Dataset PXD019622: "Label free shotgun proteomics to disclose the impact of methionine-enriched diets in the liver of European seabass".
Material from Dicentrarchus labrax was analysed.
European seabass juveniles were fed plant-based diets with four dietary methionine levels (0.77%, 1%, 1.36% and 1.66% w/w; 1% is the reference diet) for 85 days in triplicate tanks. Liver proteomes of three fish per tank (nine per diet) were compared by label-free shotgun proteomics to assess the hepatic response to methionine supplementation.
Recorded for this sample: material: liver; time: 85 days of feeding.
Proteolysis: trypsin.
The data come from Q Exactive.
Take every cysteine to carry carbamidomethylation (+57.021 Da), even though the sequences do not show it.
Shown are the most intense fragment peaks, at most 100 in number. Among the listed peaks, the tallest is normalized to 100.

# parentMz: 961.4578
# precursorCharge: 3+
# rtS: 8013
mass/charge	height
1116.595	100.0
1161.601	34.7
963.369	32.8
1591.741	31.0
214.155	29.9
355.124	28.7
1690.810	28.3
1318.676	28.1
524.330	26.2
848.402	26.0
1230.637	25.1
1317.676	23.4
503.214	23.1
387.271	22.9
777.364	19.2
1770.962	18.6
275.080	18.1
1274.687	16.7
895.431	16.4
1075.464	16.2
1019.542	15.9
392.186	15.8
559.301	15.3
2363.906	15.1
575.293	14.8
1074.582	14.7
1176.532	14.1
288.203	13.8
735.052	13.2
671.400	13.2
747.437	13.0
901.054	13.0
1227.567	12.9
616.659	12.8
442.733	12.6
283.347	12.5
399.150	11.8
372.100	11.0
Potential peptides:
#1 QLYDCNWIVVNCSNPANYFHVLR: 0.99
Elemental formula: C129H188N36O36S2; Monoisotopic mass: 2881.3428 Da; Bonds covered: 10 of 22; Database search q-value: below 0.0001; From protein: 2-oxoglutarate dehydrogenase complex component E1 (OGDH, A0A8P4FZA4); Measured neutral mass: 2881.352 Da
Ions assigned: 214.155 -> a2; 275.080 -> int CN; 288.203 -> y2; 387.271 -> y3; 503.214 -> b4-NH3; 524.330 -> y4; 671.400 -> y5; 963.369 -> b7-NH3; 1019.542 -> y8; 1075.464 -> b8-H2O; 1116.595 -> y9; 1230.637 -> y10; 1317.676 -> y11; 1318.676 -> y11 iso1; 1591.741 -> y13; 1690.810 -> y14
Probable second peptide in the scan: EDQFQLSLLAAMGNTQR, charge 2, m/z 961.48; its peaks: 575.293 -> y5; 777.364 -> y7; 848.402 -> y8; 1161.601 -> y11; 1274.687 -> y12